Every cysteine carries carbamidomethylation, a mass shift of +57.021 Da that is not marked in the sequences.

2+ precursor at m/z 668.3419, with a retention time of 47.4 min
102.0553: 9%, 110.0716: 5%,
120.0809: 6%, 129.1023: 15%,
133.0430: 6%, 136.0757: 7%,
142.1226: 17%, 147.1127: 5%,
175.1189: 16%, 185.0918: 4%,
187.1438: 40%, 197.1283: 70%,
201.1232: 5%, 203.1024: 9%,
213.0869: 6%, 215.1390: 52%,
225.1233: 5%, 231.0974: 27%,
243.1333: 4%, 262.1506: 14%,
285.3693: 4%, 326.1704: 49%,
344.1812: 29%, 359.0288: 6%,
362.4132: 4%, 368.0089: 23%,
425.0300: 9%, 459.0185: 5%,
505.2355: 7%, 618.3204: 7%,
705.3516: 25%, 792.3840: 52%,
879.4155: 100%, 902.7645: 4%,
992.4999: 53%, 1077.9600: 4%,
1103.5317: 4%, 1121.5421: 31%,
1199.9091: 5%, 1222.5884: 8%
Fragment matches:
- 175.1189: y1 +R
- 262.1506: y2 +S
- 505.2355: y4 +NE
- 618.3204: y5 +L
- 705.3516: y6 +S
- 792.3840: y7 +S
- 879.4155: y8 +S
- 992.4999: y9 +L
- 1121.5421: y10 +E
- 1222.5884: y11 +T
- 215.1390: b2 +IT
- 344.1812: b3 +E
- 1103.5317: y10-H2O
- 197.1283: b2-H2O
- 326.1704: b3-H2O
- 187.1438: a2
- 201.1232: int(LS)
- 203.1024: int(TE-CO)
- 213.0869: int(TE-H2O)
- 225.1233: int(EL-H2O)
- 231.0974: int(TE)
- 243.1333: int(EL)
- 102.0553: imm E
Possible identities:
#1 ITELSSSLNESR (99%)
Modified residues: none; Precursor mass error: +1.1 ppm; Backbone bonds with an ion: 10 of 11; Order not shown by the fragments: N9-E10

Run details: Proteins were proteolysed with trypsin. Instrument used: Q Exactive.